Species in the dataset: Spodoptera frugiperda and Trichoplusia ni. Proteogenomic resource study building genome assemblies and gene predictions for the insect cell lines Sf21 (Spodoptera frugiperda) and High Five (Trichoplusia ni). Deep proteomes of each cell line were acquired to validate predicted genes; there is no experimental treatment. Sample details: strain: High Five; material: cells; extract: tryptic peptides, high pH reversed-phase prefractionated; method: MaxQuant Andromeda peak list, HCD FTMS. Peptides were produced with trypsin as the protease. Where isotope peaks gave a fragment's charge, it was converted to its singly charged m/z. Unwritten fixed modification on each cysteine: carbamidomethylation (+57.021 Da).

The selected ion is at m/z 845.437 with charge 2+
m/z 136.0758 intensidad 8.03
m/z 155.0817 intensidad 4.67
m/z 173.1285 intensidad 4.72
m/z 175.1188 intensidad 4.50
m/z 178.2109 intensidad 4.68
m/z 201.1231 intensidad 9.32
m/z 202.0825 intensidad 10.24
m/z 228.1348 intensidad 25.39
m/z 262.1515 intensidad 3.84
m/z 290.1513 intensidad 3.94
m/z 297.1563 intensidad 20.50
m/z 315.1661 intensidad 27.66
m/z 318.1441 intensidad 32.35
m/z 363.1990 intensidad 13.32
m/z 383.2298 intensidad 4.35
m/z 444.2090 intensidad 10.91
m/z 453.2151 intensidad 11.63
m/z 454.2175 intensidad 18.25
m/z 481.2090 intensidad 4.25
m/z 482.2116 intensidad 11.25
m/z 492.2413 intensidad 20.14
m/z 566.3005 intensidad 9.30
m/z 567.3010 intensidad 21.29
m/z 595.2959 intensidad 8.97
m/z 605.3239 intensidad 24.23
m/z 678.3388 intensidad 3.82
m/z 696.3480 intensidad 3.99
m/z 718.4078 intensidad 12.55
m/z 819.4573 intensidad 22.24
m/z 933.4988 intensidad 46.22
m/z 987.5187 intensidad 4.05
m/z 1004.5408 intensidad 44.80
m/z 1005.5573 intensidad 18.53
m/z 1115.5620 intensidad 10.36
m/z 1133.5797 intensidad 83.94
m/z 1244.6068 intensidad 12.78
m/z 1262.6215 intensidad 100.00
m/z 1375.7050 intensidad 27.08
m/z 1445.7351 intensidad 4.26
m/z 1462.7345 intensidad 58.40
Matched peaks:
- 175.1188: y(1)
- 262.1515: y(2)
- 363.1990: y(3)
- 492.2413: y(4)
- 605.3239: y(5)
- 718.4078: y(6)
- 819.4573: y(7)
- 933.4988: y(8)
- 1004.5408: y(9)
- 1133.5797: y(10)
- 1262.6215: y(11)
- 1375.7050: y(12)
- 1462.7345: y(13)
- 228.1348: b(2)
- 315.1661: b(3)
- 987.5187: y(9)-NH3
- 1115.5620: y(10)-H2O
- 1244.6068: y(11)-H2O
- 297.1563: b(3)-H2O
- 173.1285: int. SL-CO
- 201.1231: int. SL
- 202.0825: int. NS
- 444.2090: int. NSLE
Peptide: INSLEEANTILETSR (firm)
Formula: C70H120N20O28; Calculated mass: 1688.8581 Da; Share of listed intensity explained: 77%; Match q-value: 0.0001; Observed mass: 1688.859 Da; Residues the ladder does not order: I1-N2